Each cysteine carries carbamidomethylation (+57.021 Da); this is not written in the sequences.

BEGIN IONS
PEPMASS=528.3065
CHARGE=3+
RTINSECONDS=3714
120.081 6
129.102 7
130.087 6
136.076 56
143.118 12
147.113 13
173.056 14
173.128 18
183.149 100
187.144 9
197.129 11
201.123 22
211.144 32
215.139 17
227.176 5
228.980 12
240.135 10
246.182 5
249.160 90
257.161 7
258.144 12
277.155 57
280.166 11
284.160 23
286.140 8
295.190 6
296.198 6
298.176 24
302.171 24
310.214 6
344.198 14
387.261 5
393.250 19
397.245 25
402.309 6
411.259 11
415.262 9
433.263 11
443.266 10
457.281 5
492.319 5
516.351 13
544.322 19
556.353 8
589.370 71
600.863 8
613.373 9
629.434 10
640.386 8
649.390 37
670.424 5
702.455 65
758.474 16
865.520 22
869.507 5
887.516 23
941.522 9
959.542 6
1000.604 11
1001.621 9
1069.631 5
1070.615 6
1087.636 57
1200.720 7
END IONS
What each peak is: 147.113 y1+, 402.309 y3+, 516.351 y4+, 629.434 y5+, 758.474 y6+, 887.516 y7+, 1000.604 y8+, 1087.636 y9+, 544.322 y9++, 1200.720 y10+, 600.863 y10++, 649.390 y11++, 433.263 y11+++, 173.056 b2+, 286.140 b3+, 129.102 y1-H2O+, 130.087 y1-NH3+, 869.507 y7-H2O+, 1069.631 y9-H2O+, 1070.615 y9-NH3+, 640.386 y11-H2O++, 258.144 a3+, 280.166 internal PIS-H2O, 298.176 internal PIS, 411.259 internal IPIS
Putative peptide: DGIPISIEELNK(me)LK
Chance of being right: 90%
Close rivals: none close
Modified residues: methylation on K12; Formula: C71H123N17O23; Theoretical neutral mass: 1581.8978 Da; Precursor mass error: -0.1 ppm; Cleavages seen: 11 of 13; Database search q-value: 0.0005; Observed mass: 1581.898 Da; Residues the ladder does not order: D1-G2, K12-L13

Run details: Sample details: organism: Metallosphaera javensis; material: whole cells; treatment: none (host monoculture). enzyme=trypsin. Instrument used: Orbitrap Exploris 480. Fragmentation used: HCD.